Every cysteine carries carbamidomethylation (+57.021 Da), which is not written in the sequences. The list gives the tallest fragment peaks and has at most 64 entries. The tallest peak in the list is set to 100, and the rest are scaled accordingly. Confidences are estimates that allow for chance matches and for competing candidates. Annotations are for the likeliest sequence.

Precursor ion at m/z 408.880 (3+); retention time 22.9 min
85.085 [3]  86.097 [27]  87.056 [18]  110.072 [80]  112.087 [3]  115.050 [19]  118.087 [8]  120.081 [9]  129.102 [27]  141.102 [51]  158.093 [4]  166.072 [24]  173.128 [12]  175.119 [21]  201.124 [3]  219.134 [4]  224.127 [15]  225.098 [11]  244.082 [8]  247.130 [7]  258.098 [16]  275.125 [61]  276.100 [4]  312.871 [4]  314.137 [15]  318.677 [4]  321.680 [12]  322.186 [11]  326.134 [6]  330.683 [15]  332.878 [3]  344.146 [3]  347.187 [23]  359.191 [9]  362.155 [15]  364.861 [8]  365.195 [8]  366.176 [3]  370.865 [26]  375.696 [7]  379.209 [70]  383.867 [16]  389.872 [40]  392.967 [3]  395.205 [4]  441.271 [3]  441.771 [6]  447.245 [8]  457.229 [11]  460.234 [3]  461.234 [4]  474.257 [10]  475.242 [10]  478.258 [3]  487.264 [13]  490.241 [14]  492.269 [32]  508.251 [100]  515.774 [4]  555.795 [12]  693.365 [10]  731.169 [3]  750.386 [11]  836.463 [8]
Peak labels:
y1 175.119
y2 322.186
y3 379.209
y4 508.251
y5 750.386
y5^2 375.696
b2 275.125
b3 362.155
b4 475.242
b5^2 359.191
y1-NH3 158.093
y4-H2O 490.241
b3-H2O 344.146
b4-H2O 457.229
a2 247.130
a4 447.245
SL-CO internal 173.128
SL internal 201.124
HS internal 225.098
immonium L/I 86.097
immonium H 110.072
immonium R-NH3 112.087
immonium F 120.081
Candidate: HHSLK(gg)EGFR (0.99)
Explained intensity: 50%
From protein: Guanine nucleotide exchange factor VAV3 (Vav3, Q9R0C8)
Residues: 748-756
Measured neutral mass: 1223.618 Da
Residues whose order the peaks leave open: none

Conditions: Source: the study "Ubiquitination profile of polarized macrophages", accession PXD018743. The sample comes from Mus musculus. The proteins had been digested by trypsin. Instrument = Q Exactive; fragmentation = HCD.